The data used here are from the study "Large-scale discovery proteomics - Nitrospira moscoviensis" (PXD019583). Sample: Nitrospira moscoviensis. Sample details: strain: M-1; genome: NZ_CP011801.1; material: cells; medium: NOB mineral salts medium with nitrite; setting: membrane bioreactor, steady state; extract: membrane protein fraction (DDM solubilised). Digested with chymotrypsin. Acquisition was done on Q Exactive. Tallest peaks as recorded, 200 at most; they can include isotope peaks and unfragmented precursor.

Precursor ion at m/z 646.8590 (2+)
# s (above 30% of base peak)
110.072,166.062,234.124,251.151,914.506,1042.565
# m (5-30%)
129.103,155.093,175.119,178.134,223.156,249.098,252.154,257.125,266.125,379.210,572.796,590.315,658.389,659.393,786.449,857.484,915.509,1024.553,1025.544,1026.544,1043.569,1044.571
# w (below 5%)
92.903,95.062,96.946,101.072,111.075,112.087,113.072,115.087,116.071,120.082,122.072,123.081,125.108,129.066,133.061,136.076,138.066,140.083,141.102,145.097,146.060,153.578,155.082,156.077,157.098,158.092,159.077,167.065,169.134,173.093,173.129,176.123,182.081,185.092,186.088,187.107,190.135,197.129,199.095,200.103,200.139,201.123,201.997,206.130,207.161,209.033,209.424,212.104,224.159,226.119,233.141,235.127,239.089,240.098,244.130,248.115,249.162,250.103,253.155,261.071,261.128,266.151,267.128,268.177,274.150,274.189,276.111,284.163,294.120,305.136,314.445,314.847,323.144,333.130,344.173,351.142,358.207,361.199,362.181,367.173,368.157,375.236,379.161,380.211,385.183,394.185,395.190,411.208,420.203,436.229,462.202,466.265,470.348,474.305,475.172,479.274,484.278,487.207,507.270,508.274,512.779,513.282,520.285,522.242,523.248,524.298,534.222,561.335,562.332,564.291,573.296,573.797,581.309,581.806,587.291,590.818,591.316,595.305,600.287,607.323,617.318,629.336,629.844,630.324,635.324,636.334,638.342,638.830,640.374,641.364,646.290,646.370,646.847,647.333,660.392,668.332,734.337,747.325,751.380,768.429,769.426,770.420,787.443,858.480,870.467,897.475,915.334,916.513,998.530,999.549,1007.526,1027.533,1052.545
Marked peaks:
  175.119 y(1) +R
  274.189 y(2) +V
  375.236 y(3) +T
  474.305 y(4) +V
  561.335 y(5) +S
  658.389 y(6) +P
  786.449 y(7) +Q
  857.484 y(8) +A
  914.506 y(9) +G
  1042.565 y(10) +Q
  590.315 y(11)^2 +H
  251.151 b(2) +LH
  379.210 b(3) +Q
  436.229 b(4) +G
  507.270 b(5) +A
  635.324 b(6) +Q
  158.092 y(1)-NH3
  358.207 y(3)-NH3
  640.374 y(6)-H2O
  641.364 y(6)-NH3
  769.426 y(7)-NH3
  897.475 y(9)-NH3
  1024.553 y(10)-H2O
  1025.544 y(10)-NH3
  512.779 y(10)-H2O^2
  581.309 y(11)-H2O^2
  233.141 b(2)-H2O
  361.199 b(3)-H2O
  362.181 b(3)-NH3
  617.318 b(6)-H2O
  223.156 a(2)
  479.274 a(5)
  638.342 precursor-NH3^2
  129.066 int. GA
  157.098 int. PS-CO
  173.129 int. VT-CO
  185.092 int. PS
  186.088 int. QG
  187.107 int. SV
  200.103 int. AQ
  201.123 int. VT
  226.119 int. QP
  257.125 int. QGA
  266.125 int. HQ
  266.151 int. PSV-H2O
  284.163 int. PSV
  323.144 int. HQG
  385.183 int. QGAQ
  394.185 int. HQGA
  484.278 int. PSVTV
  101.072 immonium Q
  110.072 immonium H
  112.087 immonium R-NH3
  111.075 immonium H+i
  176.123 y(1)+i
  224.159 a(2)+i
  252.154 b(2)+i
  253.155 b(2)+2i
  267.128 int. HQ+i
  380.211 b(3)+i
  395.190 int. HQGA+i
  508.274 b(5)+i
  513.282 y(10)-H2O^2+i
  581.806 y(11)-H2O^2+i
  590.818 y(11)^2+i
  591.316 y(11)^2+2i
  659.393 y(6)+i
  660.392 y(6)+2i
  858.480 y(8)+i
  915.509 y(9)+i
  916.513 y(9)+2i
  1026.544 y(10)-NH3+i
  1043.569 y(10)+i
  1044.571 y(10)+2i
Proposed sequence: LHQGAQPSVTVR
Probability: 0.99
Modified residues: none
Elemental formula: C55H93N19O17
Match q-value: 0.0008
Protein's organism: Nitrospira moscoviensis
Order not fixed by the main ion series: none